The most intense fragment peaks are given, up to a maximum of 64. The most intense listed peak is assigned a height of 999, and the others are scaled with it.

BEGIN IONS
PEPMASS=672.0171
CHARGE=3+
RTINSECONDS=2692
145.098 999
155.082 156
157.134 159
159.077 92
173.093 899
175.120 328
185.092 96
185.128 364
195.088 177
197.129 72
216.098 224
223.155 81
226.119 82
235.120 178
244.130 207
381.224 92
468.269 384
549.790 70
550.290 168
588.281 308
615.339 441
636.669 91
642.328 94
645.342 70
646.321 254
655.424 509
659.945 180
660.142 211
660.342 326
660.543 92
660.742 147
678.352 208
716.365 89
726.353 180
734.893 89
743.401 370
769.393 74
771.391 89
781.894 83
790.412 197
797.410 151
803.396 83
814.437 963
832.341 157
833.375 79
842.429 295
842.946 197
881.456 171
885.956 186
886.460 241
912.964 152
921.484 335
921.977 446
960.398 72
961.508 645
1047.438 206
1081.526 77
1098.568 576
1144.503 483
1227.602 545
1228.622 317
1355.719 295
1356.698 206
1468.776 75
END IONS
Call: TAASSQLKEHFAQFGHVR (confidence 99%)
Modified residues: none
Formula: C89H136N28O26
Calculated monoisotopic mass: 2013.0181 Da
Precursor mass error: +5.7 ppm
Explained intensity: 62%
Bonds covered: 13 of 17
Protein match: SRA stem-loop-interacting RNA-binding protein, mitochondrial (SLIRP, Q9GZT3)
Measured neutral mass: 2013.029 Da
Stretches of unproven order: T1-A2, S5-Q6, G15-V17
Marked peaks:
| m/z | ion |
|---|---|
| 145.098 | a2 |
| 155.082 | b2-18 |
| 159.077 | int AS |
| 173.093 | b2 |
| 175.120 | y1 |
| 195.088 | int GH |
| 216.098 | int SQ |
| 226.119 | b3-18 |
| 244.130 | b3 |
| 468.269 | y4 |
| 549.790 | y9^2+ |
| 615.339 | y5 |
| 678.352 | y11^2+ |
| 734.893 | y12^2+ |
| 743.401 | y6 |
| 790.412 | y13-17^2+ |
| 797.410 | y7-17 |
| 814.437 | y7 |
| 842.429 | y14^2+ |
| 885.956 | y15^2+ |
| 886.460 | y15^2+ 13C |
| 912.964 | y16-17^2+ |
| 921.484 | y16^2+ |
| 921.977 | y16^2+ 13C |
| 961.508 | y8 |
| 1081.526 | y9-17 |
| 1098.568 | y9 |
| 1227.602 | y10 |
| 1355.719 | y11 |
| 1468.776 | y12 |

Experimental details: The sample is from Homo sapiens. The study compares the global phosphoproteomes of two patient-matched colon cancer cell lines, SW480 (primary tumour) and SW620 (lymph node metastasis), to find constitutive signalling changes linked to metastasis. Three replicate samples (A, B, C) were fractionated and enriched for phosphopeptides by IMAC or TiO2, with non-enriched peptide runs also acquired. Sample details: material: cultured colon cancer cells; method: Q Exactive LC-MS/MS. The experiment used HCD for fragmentation.